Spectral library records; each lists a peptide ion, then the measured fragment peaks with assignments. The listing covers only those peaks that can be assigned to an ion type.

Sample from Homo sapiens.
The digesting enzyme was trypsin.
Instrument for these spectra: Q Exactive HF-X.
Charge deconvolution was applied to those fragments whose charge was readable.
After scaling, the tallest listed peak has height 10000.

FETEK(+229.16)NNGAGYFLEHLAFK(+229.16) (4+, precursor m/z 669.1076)
102.055 ... 743 (immonium E)
110.071 ... 4014 (immonium H)
120.081 ... 10000 (immonium F)
136.076 ... 1711 (immonium Y)
193.097 ... 324 (int. GY-CO)
203.103 ... 466 (int. ET-CO)
213.087 ... 513 (int. ET-H2O)
221.092 ... 334 (int. GY)
223.156 ... 781 (int. HL-CO)
229.093 ... 203 (int. NN)
230.170 ... 4878 (cleaved tag)
231.098 ... 448 (int. ET)
239.114 ... 198 (int. EH-CO)
243.134 ... 202 (int. LE)
249.098 ... 426 (int. EH-H2O)
249.124 ... 3794 (a2)
251.151 ... 883 (int. HL)
267.109 ... 839 (int. EH)
277.119 ... 2683 (b2)
360.155 ... 375 (b3-H2O)
368.161 ... 645 (int. GYF)
376.276 ... 3076 (y1)
378.166 ... 425 (b3)
380.193 ... 746 (int. LEH)
390.203 ... 239 (int. FLE)
451.230 ... 154 (int. EHLA)
472.308 ... 289 (int. K(+229.16)N)
487.309 ... 619 (int. EK(+229.16))
523.345 ... 4312 (y2)
527.263 ... 282 (int. FLEH)
588.356 ... 1276 (int. TEK(+229.16))
594.382 ... 8467 (y3)
601.352 ... 157 (int. EK(+229.16)N)
702.398 ... 578 (int. TEK(+229.16)N)
707.466 ... 4641 (y4)
844.525 ... 3599 (y5)
864.467 ... 165 (b5)
955.557 ... 308 (y6-H2O)
973.569 ... 1464 (y6)
1086.651 ... 1224 (y7)
1233.721 ... 897 (y8)
1396.779 ... 520 (y9)
1453.805 ... 1097 (y10)
1524.840 ... 356 (y11)
1581.865 ... 654 (y12)
Confidence: 0.99